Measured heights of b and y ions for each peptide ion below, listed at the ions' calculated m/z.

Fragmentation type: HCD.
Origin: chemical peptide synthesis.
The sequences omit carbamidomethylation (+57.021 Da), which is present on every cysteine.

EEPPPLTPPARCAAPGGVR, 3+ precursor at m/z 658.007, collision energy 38
760.412 (100.0) y_15++
604.819 (52.5) y_12++
808.938 (40.6) y_16++
655.343 (29.9) y_13++
711.885 (18.8) y_14++
857.464 (11.9) y_17++
175.119 (8.9) y_1+
259.092 (7.7) b_2+
556.293 (6.4) y_11++
485.283 (5.9) y_5+
627.357 (0.8) y_7+
1208.632 (0.7) y_12+
243.145 (0.6) y_5++
356.145 (0.5) b_3+

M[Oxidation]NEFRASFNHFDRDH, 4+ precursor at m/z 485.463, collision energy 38
156.077 (100.0) y_1+
689.300 (40.6) y_5+
542.232 (23.2) y_4+
345.154 (17.8) y_5++
427.205 (12.1) y_3+
413.683 (11.5) y_6++
271.104 (6.2) y_2+
544.239 (5.9) y_8++
826.359 (4.7) y_6+
470.705 (3.5) y_7++
516.908 (3.4) y_12+++
262.086 (2.8) b_2+
559.922 (2.8) y_13+++
276.125 (2.6) y_6+++
587.755 (2.3) y_9++

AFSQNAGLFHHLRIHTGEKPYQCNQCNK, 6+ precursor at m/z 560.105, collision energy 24
219.113 (100.0) b_2+
548.246 (91.9) b_5+
549.245 (52.2) y_4+
421.186 (42.9) y_3+
761.701 (15.5) y_18+++
434.203 (15.2) b_4+
306.145 (11.3) b_3+
605.791 (11.2) b_11++
537.262 (10.3) b_10++
678.320 (9.8) y_16+++
261.156 (9.5) y_2+
807.387 (9.2) y_19+++
147.113 (7.6) y_1+
662.333 (6.2) b_12++
275.126 (5.2) y_4++
131.081 (2.6) y_2++

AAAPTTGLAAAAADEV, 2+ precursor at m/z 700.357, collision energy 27
896.484 (100.0) b_11+
683.372 (98.2) b_8+
825.446 (94.4) b_10+
118.086 (60.8) y_1+
754.409 (59.0) b_9+
143.081 (56.1) b_2+
247.129 (41.0) y_2+
513.267 (39.6) b_6+
214.119 (37.8) b_3+

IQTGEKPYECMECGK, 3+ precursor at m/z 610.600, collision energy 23
794.826 (100.0) y_13++
242.150 (25.2) b_2+
744.302 (12.4) y_12++
858.855 (7.5) y_14++
343.198 (2.9) b_3+
1173.437 (2.7) y_9+
784.279 (2.4) y_6+
651.270 (2.2) y_10++
624.248 (1.4) y_5+
587.222 (1.3) y_9++
364.165 (1.2) y_3+
493.208 (1.2) y_4+
392.643 (1.2) y_6++
715.791 (1.0) y_11++
204.134 (0.6) y_2+
913.321 (0.6) y_7+
842.344 (0.4) b_14++
529.262 (0.3) b_5+
603.777 (0.3) b_10++
523.761 (0.3) b_9++
147.113 (0.3) y_1+
457.164 (0.2) y_7++
657.357 (0.2) b_6+
1046.515 (0.2) b_9+
247.107 (0.1) y_4++

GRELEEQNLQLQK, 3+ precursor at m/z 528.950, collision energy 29
585.299 (100.0) b_5+
743.441 (67.4) y_6+
714.342 (66.0) b_6+
456.257 (62.3) b_4+
516.314 (53.3) y_4+
629.398 (48.1) y_5+
956.443 (42.1) b_8+
147.113 (37.0) y_1+
388.255 (36.7) y_3+
275.171 (29.9) y_2+
842.400 (27.7) b_7+
535.267 (23.0) b_9++
343.172 (20.4) b_3+
357.674 (15.8) b_6++
686.359 (12.9) y_11++
478.725 (11.2) b_8++
871.500 (9.2) y_7+
421.704 (8.6) b_7++
214.130 (7.2) b_2+
1069.527 (6.8) b_9+
1197.586 (3.9) b_10+
293.153 (3.9) b_5++
655.839 (2.9) b_11++
315.203 (2.8) y_5++
1000.542 (2.7) y_8+
436.253 (2.7) y_7++
599.297 (2.3) b_10++

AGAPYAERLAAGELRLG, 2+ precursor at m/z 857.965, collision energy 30
458.309 (100.0) y_4+
763.907 (47.9) b_15++
1257.622 (47.5) b_13+
528.320 (25.5) y_10++
758.418 (16.2) y_14++
786.447 (14.3) y_8+
715.410 (13.9) y_7+
899.531 (13.6) y_9+
644.373 (11.3) y_6+
820.449 (9.7) b_16++
1071.558 (8.3) b_11+
189.123 (8.2) y_2+
1000.521 (7.6) b_10+
816.400 (6.9) b_8+
587.351 (6.7) y_5+
200.103 (4.8) b_3+
129.066 (3.4) b_2+

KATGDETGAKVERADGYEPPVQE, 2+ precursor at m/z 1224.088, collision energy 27
569.293 (100.0) y_5+
1150.561 (33.9) b_22++
1086.532 (28.3) b_21++
1878.883 (16.4) b_18+
918.420 (13.6) y_8+
1529.755 (12.9) b_15+
1160.040 (11.2) y_22++
473.235 (11.1) b_5+
988.471 (10.3) b_19++
939.945 (8.0) b_18++
1124.522 (5.5) y_21++
1036.998 (5.0) b_20++
602.278 (5.0) b_6+
1260.585 (3.8) y_11+
959.479 (3.6) b_10+
698.336 (3.5) y_6+
987.974 (3.1) y_18++
831.384 (3.1) b_9+
472.240 (3.1) y_4+
1187.590 (3.1) b_12+
703.326 (3.0) b_7+
1488.697 (2.9) y_13+
1975.936 (2.5) b_19+
1073.998 (2.3) y_20++
1974.940 (2.0) y_18+
276.119 (2.0) y_2+
1389.628 (2.0) y_12+
1749.840 (1.9) b_17+
1058.548 (1.7) b_11+
1616.792 (1.5) y_14+
1744.850 (1.4) y_16+
760.347 (1.4) b_8+

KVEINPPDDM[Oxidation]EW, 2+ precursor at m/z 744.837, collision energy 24
905.335 (100.0) y_7+
584.340 (49.6) b_5+
205.097 (18.6) y_1+
470.297 (18.1) b_4+
1284.578 (13.1) b_11+
808.282 (11.1) y_6+
1019.378 (10.0) y_8+
681.393 (7.8) b_6+
1155.535 (7.7) b_10+
642.792 (7.1) b_11++
1008.500 (5.8) b_9+
334.140 (5.1) y_2+
893.473 (4.4) b_8+
578.271 (3.6) b_10++
357.213 (3.3) b_3+
481.175 (2.4) y_3+
228.171 (1.6) b_2+
596.202 (1.5) y_4+
504.753 (1.5) b_9++
778.446 (1.4) b_7+
1132.462 (1.0) y_9+
1261.504 (0.7) y_10+
711.229 (0.6) y_5+